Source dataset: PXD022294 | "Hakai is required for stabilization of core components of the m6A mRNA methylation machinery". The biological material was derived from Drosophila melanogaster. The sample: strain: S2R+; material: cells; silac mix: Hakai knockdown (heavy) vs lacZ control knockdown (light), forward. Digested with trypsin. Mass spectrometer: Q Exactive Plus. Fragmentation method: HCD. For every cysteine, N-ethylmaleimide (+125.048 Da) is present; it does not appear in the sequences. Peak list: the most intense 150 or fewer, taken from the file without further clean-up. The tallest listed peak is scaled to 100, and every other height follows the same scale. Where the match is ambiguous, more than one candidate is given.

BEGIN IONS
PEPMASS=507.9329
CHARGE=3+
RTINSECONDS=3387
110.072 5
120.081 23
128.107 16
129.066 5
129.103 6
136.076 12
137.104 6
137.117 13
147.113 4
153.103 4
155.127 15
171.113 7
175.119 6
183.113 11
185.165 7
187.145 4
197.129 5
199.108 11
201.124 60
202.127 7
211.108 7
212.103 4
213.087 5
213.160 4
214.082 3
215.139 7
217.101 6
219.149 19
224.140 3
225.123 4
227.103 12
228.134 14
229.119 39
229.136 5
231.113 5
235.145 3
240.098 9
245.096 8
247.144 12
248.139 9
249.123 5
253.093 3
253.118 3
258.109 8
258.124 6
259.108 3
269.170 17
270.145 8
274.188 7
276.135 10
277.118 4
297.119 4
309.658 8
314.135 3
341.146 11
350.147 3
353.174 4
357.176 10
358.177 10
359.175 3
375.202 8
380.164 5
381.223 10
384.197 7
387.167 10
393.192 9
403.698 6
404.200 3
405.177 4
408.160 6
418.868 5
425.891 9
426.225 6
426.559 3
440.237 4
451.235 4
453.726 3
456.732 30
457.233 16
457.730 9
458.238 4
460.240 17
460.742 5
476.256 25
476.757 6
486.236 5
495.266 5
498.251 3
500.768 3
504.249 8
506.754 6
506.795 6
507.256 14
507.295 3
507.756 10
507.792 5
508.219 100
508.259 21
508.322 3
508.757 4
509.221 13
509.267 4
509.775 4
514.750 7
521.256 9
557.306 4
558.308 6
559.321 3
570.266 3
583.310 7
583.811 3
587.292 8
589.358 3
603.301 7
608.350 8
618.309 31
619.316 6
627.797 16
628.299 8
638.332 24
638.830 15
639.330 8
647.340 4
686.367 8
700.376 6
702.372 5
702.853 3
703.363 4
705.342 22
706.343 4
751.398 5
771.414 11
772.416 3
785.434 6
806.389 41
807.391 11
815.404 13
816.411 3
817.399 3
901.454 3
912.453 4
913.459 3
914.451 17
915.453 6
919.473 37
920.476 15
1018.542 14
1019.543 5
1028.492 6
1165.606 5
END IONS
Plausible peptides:
1) VEQFVLTSPHDNK(+8.01) (99%)
Modifications: a heavy SILAC label on K13
Chemical formula: C61[13C]6H104N16[15N]2O22
Calculated monoisotopic mass: 1520.7715 Da
Share of listed intensity explained: 47%
Backbone bonds with an ion: 11 of 12
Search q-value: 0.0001
Peak labels:
  155.127 y1
  269.170 y2
  384.197 y3
  521.256 y4
  618.309 y5
  309.658 y5^2+
  705.342 y6
  353.174 y6^2+
  806.389 y7
  403.698 y7^2+
  919.473 y8
  460.240 y8^2+
  1018.542 y9
  509.775 y9^2+
  1165.606 y10
  583.310 y10^2+
  647.340 y11^2+
  229.119 b2
  357.176 b3
  504.249 b4
  137.117 y1-18
  901.454 y8-18
  451.235 y8-18^2+
  500.768 y9-18^2+
  638.332 y11-18^2+
  702.853 y12-18^2+
  211.108 b2-18
  486.236 b4-18
  201.124 a2
  185.165 int. VL-28
  187.145 int. LT-28
  197.129 int. LT-18
  213.160 int. VL
  215.139 int. LT
  219.149 int. FV-28
  240.098 int. EQ-18
  247.144 int. FV
  248.139 int. QF-28
  253.093 int. HD
  258.109 int. EQ
  276.135 int. QF
  350.147 int. PHD
  375.202 int. QFV
  387.167 int. EQF-18
  405.177 int. EQF
  110.072 Imm-H
  120.081 Imm-F
  202.127 a2 isotope
  404.200 y7^2+ isotope
  460.742 y8^2+ isotope
  583.811 y10^2+ isotope
  619.316 y5 isotope
  638.830 y11-18^2+ isotope
  639.330 y11-18^2+ 2nd isotope
  706.343 y6 isotope
  807.391 y7 isotope
  920.476 y8 isotope
  1019.543 y9 isotope